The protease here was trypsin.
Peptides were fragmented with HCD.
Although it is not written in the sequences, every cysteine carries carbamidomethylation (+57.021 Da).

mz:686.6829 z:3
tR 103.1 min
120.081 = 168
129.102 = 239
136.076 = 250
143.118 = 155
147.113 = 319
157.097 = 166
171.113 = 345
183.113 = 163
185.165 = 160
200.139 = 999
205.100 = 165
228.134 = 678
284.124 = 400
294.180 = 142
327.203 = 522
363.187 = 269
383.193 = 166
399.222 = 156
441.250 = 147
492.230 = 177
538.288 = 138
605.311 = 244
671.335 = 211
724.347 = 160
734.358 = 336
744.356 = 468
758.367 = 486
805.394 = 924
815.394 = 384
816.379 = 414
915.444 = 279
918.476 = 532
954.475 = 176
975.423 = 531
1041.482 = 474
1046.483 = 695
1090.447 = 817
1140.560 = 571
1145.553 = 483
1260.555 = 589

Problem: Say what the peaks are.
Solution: 147.113 y1 | 363.187 y3 | 492.230 y4 | 605.311 y5 | 734.358 y6 | 805.394 y7 | 918.476 y8 | 671.335 b6 | 758.367 b7 | 1041.482 b10 | 1140.560 b11 | 129.102 y1-H2O | 284.124 internal PGE | 383.193 internal PGEV | 399.222 internal GEVI

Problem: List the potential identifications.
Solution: KEGDQLSPGEVIAEIETDK, high

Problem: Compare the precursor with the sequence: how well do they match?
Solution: Calculated m/z: 686.6794; error: +5.1 ppm.

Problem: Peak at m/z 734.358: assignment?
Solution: What appears at m/z 734.358 is y6, namely the last 6 residues (EIETDK), charge 1+.

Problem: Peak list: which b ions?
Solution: b6, b7, b10 and b11.